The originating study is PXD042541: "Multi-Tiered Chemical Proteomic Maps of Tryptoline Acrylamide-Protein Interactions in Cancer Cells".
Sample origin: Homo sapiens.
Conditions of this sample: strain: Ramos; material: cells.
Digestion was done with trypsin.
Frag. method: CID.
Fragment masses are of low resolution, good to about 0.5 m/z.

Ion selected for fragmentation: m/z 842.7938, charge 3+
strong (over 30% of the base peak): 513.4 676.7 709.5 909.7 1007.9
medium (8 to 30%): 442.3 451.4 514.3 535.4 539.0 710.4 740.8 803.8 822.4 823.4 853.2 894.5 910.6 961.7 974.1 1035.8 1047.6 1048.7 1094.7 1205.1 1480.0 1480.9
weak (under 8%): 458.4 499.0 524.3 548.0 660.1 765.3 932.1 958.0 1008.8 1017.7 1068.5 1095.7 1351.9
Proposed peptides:
1. [+304.2071]-AELFESLQEQPGALPVPGPSR, probability 90%
PTMs: a TMTpro tag on the N-terminus; Precursor mass error: +5.7 ppm; Intensity explained: 74%; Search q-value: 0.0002; Protein: DENN domain-containing protein 4B (DENND4B, O75064); Neutral mass: 2525.360 Da; Residues the ladder does not order: A1-E5, S6-L7, Q8-E9, P11-A13, P17-R21
Peak assignments:
y5 513.4
y5 iso1 514.3
y11++ 524.3
b7++ 548.0
b9++ 676.7
y7 709.5
y7 iso1 710.4
b10++ 740.8
y8 822.4
y8 iso1 823.4
b13++ 853.2
b5 894.5
b14++ 909.7
b15++ 958.0
b16++ 1007.9
y11 1047.6
y11 iso1 1048.7
b7 1094.7
b7 iso1 1095.7
b9 1351.9
b10 1480.0
b10 iso1 1480.9